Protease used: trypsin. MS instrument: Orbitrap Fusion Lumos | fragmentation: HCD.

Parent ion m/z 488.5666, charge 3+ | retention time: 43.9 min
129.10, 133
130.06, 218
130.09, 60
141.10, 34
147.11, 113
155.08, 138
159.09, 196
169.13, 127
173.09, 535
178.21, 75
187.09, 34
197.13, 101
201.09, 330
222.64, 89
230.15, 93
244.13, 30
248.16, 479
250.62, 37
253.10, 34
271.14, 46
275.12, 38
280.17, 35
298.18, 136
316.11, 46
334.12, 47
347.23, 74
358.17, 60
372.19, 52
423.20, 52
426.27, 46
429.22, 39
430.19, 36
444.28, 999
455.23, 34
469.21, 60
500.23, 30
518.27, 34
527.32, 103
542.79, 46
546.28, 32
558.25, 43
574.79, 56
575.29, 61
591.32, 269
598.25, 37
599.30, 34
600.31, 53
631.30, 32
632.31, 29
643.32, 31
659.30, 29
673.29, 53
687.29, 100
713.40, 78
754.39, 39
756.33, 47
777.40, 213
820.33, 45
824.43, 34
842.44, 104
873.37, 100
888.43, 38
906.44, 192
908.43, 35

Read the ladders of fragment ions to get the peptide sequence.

Neutral precursor mass: 1462.678 Da, from m/z 488.5666 at charge 3+.

Starting from water plus a proton (19.018), the y series reads from the C-terminus:
y1 147.11: +128.09 = K
y2 248.16: +101.05 = T
y3 347.23: +99.07 = V
y4 444.28: +97.05 = P
y5 591.32: +147.04 = M(+15.99)
y6 777.40: +186.08 = W
y7 906.44: +129.04 = E
MH+ - last y ion: 557.25 = an unassigned stretch

b series (read from the N-terminus; start 1.007, a proton):
b2 201.09: +200.08 = tentatively A + E, order unknown
b3 316.11: +115.02 = D
b(n) 558.25: +242.14 = tentatively E + L/I, or K + N, order unknown
b(n) 687.29: +129.04 = E
b(n) 873.37: +186.08 = W

Together the steps give [200.08 Da]D[242.14 Da]EWM[Oxidation]PVTK, with each open stretch written as its mass.

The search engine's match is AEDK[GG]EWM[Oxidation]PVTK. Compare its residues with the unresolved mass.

The gap of 200.08 is AE, calculated 200.080.
The gap of 242.14 is K[GG], calculated 242.138.
Total: 1462.676 Da calculated, 1462.678 Da from the precursor.

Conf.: 99%
Annotated peaks: {"129.10": "y1-H2O", "130.09": "y1-NH3", "147.11": "y1", "159.09": "imm. W", "169.13": "int PV-CO", "173.09": "a2", "197.13": "int PV", "201.09": "b2", "222.64": "y4++", "230.15": "y2-H2O", "248.16": "y2", "280.17": "int PVT-H2O", "298.18": "int PVT", "316.11": "b3", "334.12": "int WM[Oxidation]", "347.23": "y3", "358.17": "int DK[GG]", "372.19": "int K[GG]E", "426.27": "y4-H2O", "444.28": "y4", "527.32": "y5-CH4SO", "542.79": "y8-CH4SO++", "558.25": "b4", "574.79": "y8++", "575.29": "y8++ M+1", "591.32": "y5", "600.31": "y9-CH4SO++", "632.31": "y9++", "673.29": "int DK[GG]EW", "687.29": "b5", "713.40": "y6-CH4SO", "777.40": "y6", "842.44": "y7-CH4SO", "873.37": "b6", "888.43": "y7-H2O", "906.44": "y7"}